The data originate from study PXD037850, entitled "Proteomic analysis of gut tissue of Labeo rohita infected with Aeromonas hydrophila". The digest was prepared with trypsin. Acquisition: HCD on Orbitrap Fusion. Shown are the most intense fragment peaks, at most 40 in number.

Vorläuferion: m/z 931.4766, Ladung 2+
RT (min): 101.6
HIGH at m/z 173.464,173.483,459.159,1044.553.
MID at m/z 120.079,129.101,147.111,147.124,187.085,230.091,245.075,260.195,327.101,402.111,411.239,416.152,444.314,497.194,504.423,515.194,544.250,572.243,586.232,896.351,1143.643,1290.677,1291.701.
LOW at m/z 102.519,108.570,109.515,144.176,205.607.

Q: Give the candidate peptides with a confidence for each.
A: [Carbamyl]-WNDIFVSNGNDIALIK - high, 85%

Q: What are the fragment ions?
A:
147.11	y1
260.20	y2
444.31	y4
1044.55	y10
230.09	b1
459.16	b3
572.24	b4
129.10	y1-18
544.25	a4
120.08	Imm-F

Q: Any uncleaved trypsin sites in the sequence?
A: Zero.

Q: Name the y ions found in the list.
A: y1, y2, y4 and y10.

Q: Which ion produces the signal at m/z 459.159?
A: The ion b3 accounts for m/z 459.159: the first 3 residues (WND), charge 1+.